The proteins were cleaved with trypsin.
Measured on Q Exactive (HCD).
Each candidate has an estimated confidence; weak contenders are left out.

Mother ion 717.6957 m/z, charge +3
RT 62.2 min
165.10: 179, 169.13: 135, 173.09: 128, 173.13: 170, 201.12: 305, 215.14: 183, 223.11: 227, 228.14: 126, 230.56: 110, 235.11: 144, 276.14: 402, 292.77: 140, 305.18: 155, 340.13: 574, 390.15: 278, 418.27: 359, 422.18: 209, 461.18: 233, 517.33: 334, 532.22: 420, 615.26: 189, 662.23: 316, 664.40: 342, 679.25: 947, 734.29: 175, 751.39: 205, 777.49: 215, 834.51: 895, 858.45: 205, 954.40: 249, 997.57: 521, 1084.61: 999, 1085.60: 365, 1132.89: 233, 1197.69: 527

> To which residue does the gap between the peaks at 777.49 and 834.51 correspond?
They sit 57.02 apart, and that matches glycine (G) (residue mass 57.02).

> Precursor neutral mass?
Multiplying (m/z − 1.00728) by 3 gives a neutral mass of 2150.065 Da.

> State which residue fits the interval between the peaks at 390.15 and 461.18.
Observed difference: 71.03. Matching residue: alanine (A). Residue mass: 71.04.

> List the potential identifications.
M(+15.99)NQAAM(+15.99)FQLSYGLFVLSAK, 99%

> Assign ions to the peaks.
y3 305.18; y4 418.27; y5 517.33; y6 664.40; y7 777.49; y8 834.51; y9 997.57; y10 1084.61; y11 1197.69; b3 390.15; b4 461.18; b5 532.22; b6 679.25; b8 954.40; y2-NH3 201.12; b6-CH4SO 615.26; b6-NH3 662.23; int. FQ 276.14

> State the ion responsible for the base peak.
Peak m/z 1084.61 -> y10: the last 10 residues (SYGLFVLSAK), charge 1+.